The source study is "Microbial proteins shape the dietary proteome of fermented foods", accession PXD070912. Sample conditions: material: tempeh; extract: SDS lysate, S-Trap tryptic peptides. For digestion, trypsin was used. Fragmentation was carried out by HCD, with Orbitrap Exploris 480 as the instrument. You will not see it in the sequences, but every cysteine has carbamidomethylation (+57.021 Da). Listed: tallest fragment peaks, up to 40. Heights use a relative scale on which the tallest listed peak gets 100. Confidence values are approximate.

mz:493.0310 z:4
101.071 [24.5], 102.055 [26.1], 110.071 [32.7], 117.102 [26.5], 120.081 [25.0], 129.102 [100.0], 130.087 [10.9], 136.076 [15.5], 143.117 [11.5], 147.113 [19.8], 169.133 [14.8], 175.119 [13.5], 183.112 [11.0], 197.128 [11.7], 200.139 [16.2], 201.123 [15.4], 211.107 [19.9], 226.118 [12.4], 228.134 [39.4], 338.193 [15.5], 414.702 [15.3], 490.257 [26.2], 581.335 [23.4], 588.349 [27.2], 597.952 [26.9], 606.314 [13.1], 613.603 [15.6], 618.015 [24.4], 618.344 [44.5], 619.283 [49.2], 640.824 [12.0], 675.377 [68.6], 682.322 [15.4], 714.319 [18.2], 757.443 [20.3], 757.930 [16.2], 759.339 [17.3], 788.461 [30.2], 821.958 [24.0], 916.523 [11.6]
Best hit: VQVEENKILQISGERVK
Posterior probability: 99%
Competing matches: none
Modified residues: none | Molecular formula: C85H149N25O28 | Monoisotopic mass: 1968.1004 Da | Precursor error: -2.8 ppm | Intensity explained: 50% | Cleavages seen: 8 of 16 | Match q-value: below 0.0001 | Measured neutral mass: 1968.095 Da
Assigned peaks:
101.071  Q immonium
102.055  E immonium
129.102  y1-H2O
130.087  y1-NH3
147.113  y1
200.139  a2
211.107  b2-NH3
228.134  b2
338.193  y6 2+
581.335  y15 3+
588.349  y5
675.377  y6
757.443  y13 2+
788.461  y7
821.958  y14 2+
916.523  y8